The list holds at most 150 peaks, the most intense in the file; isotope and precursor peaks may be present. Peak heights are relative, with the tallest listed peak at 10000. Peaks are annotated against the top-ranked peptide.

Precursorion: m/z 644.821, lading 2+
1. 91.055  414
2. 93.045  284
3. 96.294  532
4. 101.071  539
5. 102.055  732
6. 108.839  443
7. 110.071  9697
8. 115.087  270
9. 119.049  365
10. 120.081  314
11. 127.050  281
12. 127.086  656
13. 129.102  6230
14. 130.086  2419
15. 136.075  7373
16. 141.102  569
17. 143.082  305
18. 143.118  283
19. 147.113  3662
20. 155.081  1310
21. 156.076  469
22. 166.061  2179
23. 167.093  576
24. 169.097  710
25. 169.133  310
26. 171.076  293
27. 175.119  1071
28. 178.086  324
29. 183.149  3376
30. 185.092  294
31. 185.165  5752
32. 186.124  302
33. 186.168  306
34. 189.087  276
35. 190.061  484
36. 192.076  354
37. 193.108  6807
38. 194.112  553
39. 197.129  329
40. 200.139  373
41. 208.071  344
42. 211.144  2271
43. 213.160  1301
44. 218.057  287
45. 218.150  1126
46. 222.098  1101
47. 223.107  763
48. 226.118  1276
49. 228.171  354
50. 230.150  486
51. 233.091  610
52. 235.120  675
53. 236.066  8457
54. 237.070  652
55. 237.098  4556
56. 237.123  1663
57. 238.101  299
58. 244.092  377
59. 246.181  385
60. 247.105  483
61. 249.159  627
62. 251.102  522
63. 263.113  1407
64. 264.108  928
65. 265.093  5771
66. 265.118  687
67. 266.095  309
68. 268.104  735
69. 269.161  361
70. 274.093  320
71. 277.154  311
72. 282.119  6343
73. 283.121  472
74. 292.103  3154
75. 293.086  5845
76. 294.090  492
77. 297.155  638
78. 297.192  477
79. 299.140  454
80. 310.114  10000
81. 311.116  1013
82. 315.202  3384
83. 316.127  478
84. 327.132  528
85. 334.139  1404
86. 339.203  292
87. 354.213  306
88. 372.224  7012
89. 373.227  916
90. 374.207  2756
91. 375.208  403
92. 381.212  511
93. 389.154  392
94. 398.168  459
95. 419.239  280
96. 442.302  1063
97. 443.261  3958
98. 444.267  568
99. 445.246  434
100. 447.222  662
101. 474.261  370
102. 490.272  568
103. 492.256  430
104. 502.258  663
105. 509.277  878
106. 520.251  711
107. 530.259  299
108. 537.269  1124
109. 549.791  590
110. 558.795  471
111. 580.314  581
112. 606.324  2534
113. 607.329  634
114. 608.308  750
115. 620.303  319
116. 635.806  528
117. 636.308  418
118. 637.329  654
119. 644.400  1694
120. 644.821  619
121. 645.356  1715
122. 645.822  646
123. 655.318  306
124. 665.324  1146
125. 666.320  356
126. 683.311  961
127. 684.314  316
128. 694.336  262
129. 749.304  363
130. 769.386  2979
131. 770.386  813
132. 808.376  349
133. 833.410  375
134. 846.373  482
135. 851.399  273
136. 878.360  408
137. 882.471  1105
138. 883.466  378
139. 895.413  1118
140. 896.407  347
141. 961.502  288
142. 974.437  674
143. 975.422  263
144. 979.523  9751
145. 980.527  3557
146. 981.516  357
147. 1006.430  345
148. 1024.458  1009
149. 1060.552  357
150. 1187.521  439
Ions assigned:
147.113 → y1+
218.150 → y2+
315.202 → y3+
372.224 → y4+
443.261 → y5+
606.324 → y6+
769.386 → y7+
882.471 → y8+
979.523 → y9+
558.795 → y10++
310.114 → b2+
520.251 → b4+
683.311 → b5+
846.373 → b6+
974.437 → b8+
129.102 → y1-H2O+
130.086 → y1-NH3+
200.139 → y2-H2O+
297.192 → y3-H2O+
354.213 → y4-H2O+
292.103 → b2-H2O+
389.154 → b3-H2O+
282.119 → a2+
492.256 → a4+
655.318 → a5+
644.821 → parent++
127.086 → internal GP-CO
141.102 → internal PA-CO
155.081 → internal GP
169.097 → internal PA
183.149 → internal PI-CO
211.144 → internal PI
226.118 → internal AGP
235.120 → internal HP
249.159 → internal IY-CO
277.154 → internal IY
297.155 → internal AGPA
299.140 → internal YY-CO
327.132 → internal YY
374.207 → internal PIY
398.168 → internal YYA
537.269 → internal PIYY
608.308 → internal PIYYA
665.324 → internal PIYYAG
110.071 → immonium H
136.075 → immonium Y
283.121 → a2+ isotope
311.116 → b2+ isotope
373.227 → y4+ isotope
375.208 → internal PIY isotope
444.267 → y5+ isotope
607.329 → y6+ isotope
684.314 → b5+ isotope
770.386 → y7+ isotope
980.527 → y9+ isotope
Leading candidate: [+57.0215]-DHPIYYAGPAK
Confidence in the match: 0.55
Competing matches: DH[+57.0215]PIYYAGPAK 0.20; D[+57.0215]HPIYYAGPAK 0.20
Measured neutral mass: 1287.627 Da

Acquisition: The biological source of the sample is Escherichia coli. Cleaved with trypsin. Fragmentation: HCD; instrument: Q Exactive.